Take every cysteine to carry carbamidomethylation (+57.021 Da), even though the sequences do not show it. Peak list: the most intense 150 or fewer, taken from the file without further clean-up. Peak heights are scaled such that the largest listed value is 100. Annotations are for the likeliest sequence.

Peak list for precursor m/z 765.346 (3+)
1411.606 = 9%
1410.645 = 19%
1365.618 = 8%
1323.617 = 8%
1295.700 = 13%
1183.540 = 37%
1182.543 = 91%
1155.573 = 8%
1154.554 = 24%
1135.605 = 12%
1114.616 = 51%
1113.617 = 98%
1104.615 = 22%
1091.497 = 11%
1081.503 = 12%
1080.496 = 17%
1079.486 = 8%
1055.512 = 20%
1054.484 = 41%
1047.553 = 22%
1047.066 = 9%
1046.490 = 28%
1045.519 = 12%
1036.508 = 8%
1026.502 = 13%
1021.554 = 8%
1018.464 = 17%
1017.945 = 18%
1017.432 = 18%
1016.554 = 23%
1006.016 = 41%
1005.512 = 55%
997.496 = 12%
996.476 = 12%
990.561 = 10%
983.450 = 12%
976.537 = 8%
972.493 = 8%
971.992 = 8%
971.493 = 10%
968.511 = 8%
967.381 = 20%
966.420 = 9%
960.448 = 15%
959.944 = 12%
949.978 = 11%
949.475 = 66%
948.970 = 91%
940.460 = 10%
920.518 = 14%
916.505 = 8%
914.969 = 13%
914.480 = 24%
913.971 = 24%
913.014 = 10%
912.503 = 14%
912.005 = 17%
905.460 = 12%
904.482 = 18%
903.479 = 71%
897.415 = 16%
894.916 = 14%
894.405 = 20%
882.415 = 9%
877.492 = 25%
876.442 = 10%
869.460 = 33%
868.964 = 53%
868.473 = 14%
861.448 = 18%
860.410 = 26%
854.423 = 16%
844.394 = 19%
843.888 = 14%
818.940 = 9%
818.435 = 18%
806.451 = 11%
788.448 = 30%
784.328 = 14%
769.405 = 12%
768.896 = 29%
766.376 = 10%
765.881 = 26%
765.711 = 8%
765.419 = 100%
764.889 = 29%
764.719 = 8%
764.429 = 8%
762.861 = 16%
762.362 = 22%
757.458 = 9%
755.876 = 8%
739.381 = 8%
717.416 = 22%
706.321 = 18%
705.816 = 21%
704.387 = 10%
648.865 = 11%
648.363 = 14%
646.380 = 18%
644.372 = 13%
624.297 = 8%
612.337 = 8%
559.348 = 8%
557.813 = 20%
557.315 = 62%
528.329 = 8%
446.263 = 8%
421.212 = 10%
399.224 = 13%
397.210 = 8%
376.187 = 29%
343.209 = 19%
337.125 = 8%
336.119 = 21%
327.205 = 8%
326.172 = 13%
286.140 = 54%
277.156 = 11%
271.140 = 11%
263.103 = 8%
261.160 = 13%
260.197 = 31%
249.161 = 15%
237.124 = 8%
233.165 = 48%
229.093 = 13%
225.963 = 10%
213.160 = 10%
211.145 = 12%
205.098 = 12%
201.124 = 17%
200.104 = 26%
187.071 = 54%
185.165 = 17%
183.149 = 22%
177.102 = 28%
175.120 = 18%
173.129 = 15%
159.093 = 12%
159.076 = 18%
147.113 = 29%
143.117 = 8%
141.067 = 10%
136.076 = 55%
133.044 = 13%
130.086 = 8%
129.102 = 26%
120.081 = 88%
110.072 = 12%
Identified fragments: immonium F 120.081, immonium C(cam) 133.044, immonium Y 136.076, immonium W 159.093, y1 175.120, a2 233.165, b2 261.160, y3 343.209, b3 376.187, y5 528.329, y12++ 705.816, y12++ isotope 706.321, y13++ 762.362, y13++ isotope 762.861, y14++ 843.888, y14++ isotope 844.394, y8 860.410, y15++ 894.405, y16++ 959.944, y16++ isotope 960.448, y17++ 1017.432, y9 1046.490, y11 1323.617, y12 1410.645
Putative peptide: LFDMTYLSNYWGCDGKPAR, 0.95
Modified residues: only the fixed ones
Elemental formula: C103H148N26O30S2
Backbone bonds with an ion: 12 of 18
Neutral mass: 2293.016 Da
Residues the ladder does not order: L1-F2, N9-Y10, G12-D14, G15-K16, P17-A18

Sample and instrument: The sample originates from Scophthalmus maximus. Sample conditions: material: liver lipid droplets; time: 48 hours post-injection; treatment: PBS injection (control). The protein sample was treated with trypsin for digestion. Which instrument and fragmentation? Q Exactive HF and HCD.